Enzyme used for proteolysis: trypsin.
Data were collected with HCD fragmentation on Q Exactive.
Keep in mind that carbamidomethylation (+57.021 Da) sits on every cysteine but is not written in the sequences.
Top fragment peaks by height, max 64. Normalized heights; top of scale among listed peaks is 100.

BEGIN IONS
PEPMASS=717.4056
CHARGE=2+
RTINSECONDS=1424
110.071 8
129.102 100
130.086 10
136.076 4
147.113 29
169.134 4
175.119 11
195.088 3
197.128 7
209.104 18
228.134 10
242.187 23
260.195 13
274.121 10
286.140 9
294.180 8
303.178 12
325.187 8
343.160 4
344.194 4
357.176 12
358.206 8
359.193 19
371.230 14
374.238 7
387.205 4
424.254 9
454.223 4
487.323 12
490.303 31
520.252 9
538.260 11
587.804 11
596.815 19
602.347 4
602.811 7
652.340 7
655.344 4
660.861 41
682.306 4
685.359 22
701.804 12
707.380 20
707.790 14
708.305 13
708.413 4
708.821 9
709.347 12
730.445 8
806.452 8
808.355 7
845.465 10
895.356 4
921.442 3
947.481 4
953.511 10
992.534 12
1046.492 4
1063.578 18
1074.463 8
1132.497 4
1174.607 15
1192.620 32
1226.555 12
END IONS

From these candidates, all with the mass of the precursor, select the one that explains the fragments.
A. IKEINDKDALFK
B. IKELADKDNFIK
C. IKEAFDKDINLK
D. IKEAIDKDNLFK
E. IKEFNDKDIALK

C
Count the b and y ions that match: 8 for A, 10 for B, 17 for C, 9 for D and 10 for E.

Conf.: high
Peak assignments: 147.113: y1, 260.195: y2, 374.238: y3, 487.323: y4, 602.347: y5, 730.445: y6, 845.465: y7, 992.534: y8, 1063.578: y9, 1192.620: y10, 596.815: y10(2+), 660.861: y11(2+), 242.187: b2, 371.230: b3, 947.481: b8, 1174.607: b10, 587.804: b10(2+), 129.102: y1-18, 130.086: y1-17, 652.340: y11-17(2+), 424.254: b4-18, 343.160: internal-DIN